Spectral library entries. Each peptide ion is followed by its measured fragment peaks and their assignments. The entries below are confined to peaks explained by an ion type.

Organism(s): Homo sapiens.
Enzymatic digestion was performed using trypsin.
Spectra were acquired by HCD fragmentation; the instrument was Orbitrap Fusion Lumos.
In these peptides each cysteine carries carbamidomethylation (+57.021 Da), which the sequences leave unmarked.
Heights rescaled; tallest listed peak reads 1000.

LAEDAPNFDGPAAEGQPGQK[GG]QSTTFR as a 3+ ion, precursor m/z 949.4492
(157.132,73)(a2) (175.119,43)(y1) (185.128,145)(b2)
(201.086,56)(AE internal) (212.103,82)(PN internal) (245.079,38)(ED internal)
(314.169,66)(b3) (316.114,163)(AED internal) (322.187,35)(y2)
(387.151,124)(AEDA internal) (411.186,39)(b4-18) (423.234,38)(y3)
(429.199,118)(b4) (472.238,126)(a5) (474.199,123)(PNFD internal)
(500.235,120)(b5) (524.280,36)(y4) (611.309,123)(y5)
(623.813,55)(y10-17^2) (632.326,665)(y10^2) (739.374,134)(y6)
(908.951,100)(y16^2) (928.948,42)(y17-17^2) (937.456,252)(y17^2)
(956.412,40)(b9-17) (973.422,77)(b9) (981.507,104)(y7)
(994.970,66)(y18^2) (1068.508,83)(y19^2) (1125.531,61)(y20^2)
(1165.047,129)(y21-18^2) (1166.581,133)(y9) (1174.055,963)(y21^2)
(1209.574,94)(y22^2) (1263.643,1000)(y10) (1448.728,212)(y12)
(1577.761,123)(y13) (1648.800,62)(y14) (1873.895,54)(y17)
Confidence: almost certain, 99%

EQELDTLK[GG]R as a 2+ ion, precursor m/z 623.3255
(240.097,852)(b2-18) (369.142,618)(b3-18) (417.255,311)(y2)
(631.392,668)(y4) (746.415,1000)(y5) (859.501,879)(y6)
(988.541,903)(y7)
Confidence: almost certain, 99%

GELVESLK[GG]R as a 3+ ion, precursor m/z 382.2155
(158.092,23)(y1-17) (159.076,582)(a2) (173.128,84)(SL-28 internal)
(175.119,247)(y1) (185.165,655)(LV-28 internal) (187.071,446)(b2)
(201.123,199)(SL internal) (213.160,179)(LV internal) (229.118,140)(VE internal)
(300.156,94)(b3) (364.707,50)(y5-18^2) (400.231,57)(y2-17)
(417.257,191)(y2) (530.340,129)(y3) (599.362,22)(y4-18)
(600.348,52)(y4-17) (617.373,696)(y4) (728.405,148)(y5-18)
(746.414,1000)(y5) (845.485,146)(y6)
Confidence: almost certain, 99%